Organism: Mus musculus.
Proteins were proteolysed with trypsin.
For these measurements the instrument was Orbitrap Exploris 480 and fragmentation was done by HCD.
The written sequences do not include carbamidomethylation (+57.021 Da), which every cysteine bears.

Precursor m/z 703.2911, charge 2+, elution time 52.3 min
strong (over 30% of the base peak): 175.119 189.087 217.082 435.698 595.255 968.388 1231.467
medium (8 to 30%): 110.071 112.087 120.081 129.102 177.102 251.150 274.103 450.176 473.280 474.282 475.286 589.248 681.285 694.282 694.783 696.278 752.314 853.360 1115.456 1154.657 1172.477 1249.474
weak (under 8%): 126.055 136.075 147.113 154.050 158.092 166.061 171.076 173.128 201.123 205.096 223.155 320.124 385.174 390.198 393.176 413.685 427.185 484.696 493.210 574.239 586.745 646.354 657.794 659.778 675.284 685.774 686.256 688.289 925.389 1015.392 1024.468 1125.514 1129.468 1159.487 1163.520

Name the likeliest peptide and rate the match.
SEGFDTYRCDR (0.99)

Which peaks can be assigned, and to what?
R-NH3 immonium = 112.087; F immonium = 120.081; Y immonium = 136.075; y1-NH3 = 158.092; y1 = 175.119; internal GF-CO = 177.102; a2 = 189.087; internal GF = 205.096; b2 = 217.082; b3 = 274.103; internal GFD = 320.124; y5++ = 385.174; y6-NH3++ = 427.185; y6++ = 435.698; y3 = 450.176; y7-NH3++ = 484.696; y7++ = 493.210; y9-NH3++ = 586.745; y4-NH3 = 589.248; y9++ = 595.255; y10++ = 659.778; precursor-H2O++ = 694.282; precursor-NH3++ = 694.783; y5-NH3 = 752.314; y6-NH3 = 853.360; y7-NH3 = 968.388; y8-NH3 = 1115.456; y9-NH3 = 1172.477; b10 = 1231.467

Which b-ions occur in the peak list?
b2, b3 and b10.

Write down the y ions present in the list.
y1, y3, y5, y6, y7, y9 and y10.